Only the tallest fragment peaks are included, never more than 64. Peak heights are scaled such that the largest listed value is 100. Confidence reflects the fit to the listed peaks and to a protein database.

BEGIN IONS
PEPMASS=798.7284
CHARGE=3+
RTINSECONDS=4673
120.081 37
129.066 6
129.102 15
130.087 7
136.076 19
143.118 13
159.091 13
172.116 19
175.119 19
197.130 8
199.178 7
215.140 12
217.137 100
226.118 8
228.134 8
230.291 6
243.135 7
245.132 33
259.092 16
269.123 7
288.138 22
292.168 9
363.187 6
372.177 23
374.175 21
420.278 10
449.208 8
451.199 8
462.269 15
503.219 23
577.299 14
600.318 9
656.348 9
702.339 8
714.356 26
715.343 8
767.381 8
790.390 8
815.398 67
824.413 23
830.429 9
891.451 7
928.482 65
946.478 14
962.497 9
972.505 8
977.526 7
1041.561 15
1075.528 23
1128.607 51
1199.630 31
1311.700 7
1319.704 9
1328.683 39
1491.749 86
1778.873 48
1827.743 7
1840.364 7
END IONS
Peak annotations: 175.119: y1; 462.269: y4; 577.299: y5; 714.356: y6; 815.398: y7; 928.482: y8; 1041.561: y9; 1128.607: y10; 1199.630: y11; 600.318: y11^2; 1328.683: y12; 1491.749: y13; 824.413: y14^2; 1778.873: y15; 946.478: y16^2; 1075.528: y18^2; 245.132: b2; 374.175: b3; 503.219: b4; 790.390: b13^2; 217.137: a2; 197.130: LT-H2O internal; 215.140: LT internal; 243.135: LE internal; 259.092: EE internal; 288.138: MK(+27.99) internal; 372.177: LEE internal; 451.199: MK(+27.99)Y internal; 136.076: imm Y
Likeliest peptide: MLEEIMK(+27.99)YEASILTHDSSIR
Chance of being right: 90%
Modified residues: formylation on K7
Elemental formula: C103H168N26O35S2
Error: +1.1 ppm
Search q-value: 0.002
Protein match: Fibrinogen gamma chain (FGG, P02679)
Location: 115-134
Protein's organism: Homo sapiens
Order not fixed by the main ion series: M1-L2, S17-I19

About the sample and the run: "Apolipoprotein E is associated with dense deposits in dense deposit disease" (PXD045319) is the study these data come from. The sample analysed here came from Homo sapiens. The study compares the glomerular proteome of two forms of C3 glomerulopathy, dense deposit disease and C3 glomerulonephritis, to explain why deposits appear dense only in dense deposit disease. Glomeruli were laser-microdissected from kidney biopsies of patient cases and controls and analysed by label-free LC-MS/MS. Sample details: material: laser-microdissected glomeruli (FFPE kidney biopsy). The protease here was trypsin.